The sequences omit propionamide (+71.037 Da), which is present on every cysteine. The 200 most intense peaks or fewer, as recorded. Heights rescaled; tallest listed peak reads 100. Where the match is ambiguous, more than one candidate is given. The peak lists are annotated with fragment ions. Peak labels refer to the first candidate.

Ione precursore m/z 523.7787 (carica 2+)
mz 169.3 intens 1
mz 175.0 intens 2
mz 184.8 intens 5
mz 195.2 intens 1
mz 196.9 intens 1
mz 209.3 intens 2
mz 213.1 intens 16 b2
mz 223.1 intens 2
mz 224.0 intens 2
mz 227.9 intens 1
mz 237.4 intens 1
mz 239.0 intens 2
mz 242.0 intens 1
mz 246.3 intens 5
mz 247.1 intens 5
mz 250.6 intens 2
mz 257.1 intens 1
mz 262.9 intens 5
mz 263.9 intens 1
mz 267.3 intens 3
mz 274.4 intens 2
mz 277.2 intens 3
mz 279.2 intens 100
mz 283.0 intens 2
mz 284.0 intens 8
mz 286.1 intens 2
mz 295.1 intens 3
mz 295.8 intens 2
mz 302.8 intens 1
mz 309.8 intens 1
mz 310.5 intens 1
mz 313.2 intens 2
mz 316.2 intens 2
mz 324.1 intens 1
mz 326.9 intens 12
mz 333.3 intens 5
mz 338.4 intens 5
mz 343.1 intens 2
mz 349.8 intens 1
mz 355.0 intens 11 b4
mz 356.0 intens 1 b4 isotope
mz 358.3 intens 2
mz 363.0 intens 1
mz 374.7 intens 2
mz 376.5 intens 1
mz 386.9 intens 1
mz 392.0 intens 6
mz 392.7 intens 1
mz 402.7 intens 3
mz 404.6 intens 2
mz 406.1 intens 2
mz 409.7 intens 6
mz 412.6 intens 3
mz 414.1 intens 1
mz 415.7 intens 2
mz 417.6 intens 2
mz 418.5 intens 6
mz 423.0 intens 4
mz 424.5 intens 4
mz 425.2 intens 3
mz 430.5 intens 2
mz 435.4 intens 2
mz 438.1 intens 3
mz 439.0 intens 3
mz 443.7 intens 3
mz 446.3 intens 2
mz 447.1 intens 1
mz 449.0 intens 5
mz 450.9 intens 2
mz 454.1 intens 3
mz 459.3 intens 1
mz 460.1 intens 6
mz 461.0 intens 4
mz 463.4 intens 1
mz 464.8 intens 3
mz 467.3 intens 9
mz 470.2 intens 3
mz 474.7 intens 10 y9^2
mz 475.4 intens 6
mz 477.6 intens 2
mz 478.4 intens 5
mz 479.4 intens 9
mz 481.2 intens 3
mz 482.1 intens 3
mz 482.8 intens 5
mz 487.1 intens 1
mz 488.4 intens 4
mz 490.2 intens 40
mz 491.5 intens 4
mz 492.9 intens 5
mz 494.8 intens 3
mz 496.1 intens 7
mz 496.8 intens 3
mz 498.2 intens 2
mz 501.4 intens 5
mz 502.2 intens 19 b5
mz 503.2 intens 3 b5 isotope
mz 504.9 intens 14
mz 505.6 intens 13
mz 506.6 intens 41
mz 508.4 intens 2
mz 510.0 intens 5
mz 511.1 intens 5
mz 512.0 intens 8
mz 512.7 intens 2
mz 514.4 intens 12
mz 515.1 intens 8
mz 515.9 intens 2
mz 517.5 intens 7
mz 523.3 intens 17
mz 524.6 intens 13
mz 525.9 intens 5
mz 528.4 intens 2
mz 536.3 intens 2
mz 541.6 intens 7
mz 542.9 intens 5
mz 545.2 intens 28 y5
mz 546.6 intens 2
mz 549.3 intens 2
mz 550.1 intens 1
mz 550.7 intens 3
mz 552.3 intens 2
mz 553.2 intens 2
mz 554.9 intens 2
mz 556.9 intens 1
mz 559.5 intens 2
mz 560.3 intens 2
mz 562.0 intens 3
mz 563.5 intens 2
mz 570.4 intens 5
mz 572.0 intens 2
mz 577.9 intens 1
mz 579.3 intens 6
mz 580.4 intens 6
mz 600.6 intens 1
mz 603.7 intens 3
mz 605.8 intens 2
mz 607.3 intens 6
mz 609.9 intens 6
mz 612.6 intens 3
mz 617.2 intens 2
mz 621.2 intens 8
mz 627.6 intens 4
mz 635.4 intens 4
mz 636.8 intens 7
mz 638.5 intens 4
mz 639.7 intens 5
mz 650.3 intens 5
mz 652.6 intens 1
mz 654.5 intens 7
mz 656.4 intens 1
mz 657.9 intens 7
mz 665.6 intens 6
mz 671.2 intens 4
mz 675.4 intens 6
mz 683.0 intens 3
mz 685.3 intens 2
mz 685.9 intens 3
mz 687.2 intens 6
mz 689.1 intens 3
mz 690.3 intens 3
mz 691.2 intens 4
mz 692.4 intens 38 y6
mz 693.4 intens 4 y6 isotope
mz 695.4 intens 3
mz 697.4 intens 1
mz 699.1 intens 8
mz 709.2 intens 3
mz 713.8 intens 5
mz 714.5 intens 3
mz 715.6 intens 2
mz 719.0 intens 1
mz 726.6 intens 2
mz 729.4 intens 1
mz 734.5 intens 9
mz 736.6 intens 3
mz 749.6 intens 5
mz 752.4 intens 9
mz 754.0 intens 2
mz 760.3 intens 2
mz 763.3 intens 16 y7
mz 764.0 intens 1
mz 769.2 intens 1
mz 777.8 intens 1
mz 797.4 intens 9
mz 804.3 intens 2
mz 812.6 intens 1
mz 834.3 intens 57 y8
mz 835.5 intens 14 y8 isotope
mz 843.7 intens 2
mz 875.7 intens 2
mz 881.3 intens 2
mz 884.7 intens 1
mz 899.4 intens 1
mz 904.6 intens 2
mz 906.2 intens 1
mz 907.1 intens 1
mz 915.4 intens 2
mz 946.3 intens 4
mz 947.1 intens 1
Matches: {"VLAAFPDEGK": "99%"}
Modified residues: none; Formula: C48H75N11O15; Matched intensity: 20%; Cleavages seen: 5 of 9; Protein: Large ribosomal subunit protein uL24 (rplX, A0A4P9C847); Taxon: Eubacterium maltosivorans; Order not fixed by the main ion series: P6-K10

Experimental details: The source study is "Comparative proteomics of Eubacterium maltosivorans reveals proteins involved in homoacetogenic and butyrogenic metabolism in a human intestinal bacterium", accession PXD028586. The sample under study is from Eubacterium maltosivorans. Cells harvested at late exponential phase; in-stage-tip preparation with DTT reduction, acrylamide alkylation, on-tip trypsin digestion on C18 membranes; nanoLC-MS/MS on an LTQ-Orbitrap XL. Conditions of this sample: material: cells; time: late exponential phase. enzyme=trypsin. Fragmented by CID. MS2 resolution: low (0.5 m/z tolerance).